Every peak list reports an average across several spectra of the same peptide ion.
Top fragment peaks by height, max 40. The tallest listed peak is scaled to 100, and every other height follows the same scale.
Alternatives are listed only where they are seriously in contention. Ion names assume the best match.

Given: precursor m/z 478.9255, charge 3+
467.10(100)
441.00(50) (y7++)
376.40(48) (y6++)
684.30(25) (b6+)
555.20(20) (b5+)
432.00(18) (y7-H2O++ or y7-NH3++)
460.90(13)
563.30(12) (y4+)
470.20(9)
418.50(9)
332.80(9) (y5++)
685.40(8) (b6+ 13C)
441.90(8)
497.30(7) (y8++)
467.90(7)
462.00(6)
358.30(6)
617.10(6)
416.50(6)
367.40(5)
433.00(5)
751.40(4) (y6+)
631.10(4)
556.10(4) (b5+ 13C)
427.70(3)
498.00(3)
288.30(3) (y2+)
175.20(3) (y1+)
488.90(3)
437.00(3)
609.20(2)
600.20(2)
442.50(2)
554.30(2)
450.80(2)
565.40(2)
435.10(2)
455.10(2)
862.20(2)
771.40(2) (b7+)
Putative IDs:
1) LSQLLESTM[Oxidation]QIR [0.99]
Modified residues: oxidation on M9
Theoretical neutral mass: 1433.7548 Da
Cleavages seen: 7 of 11
Source protein: Vitellogenin-2 (VTG2, P02845)
Taxon: Gallus gallus

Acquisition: The origin of the sample is Gallus gallus. Fragmented by CID. The fragment scans are low resolution (about ±0.5 m/z).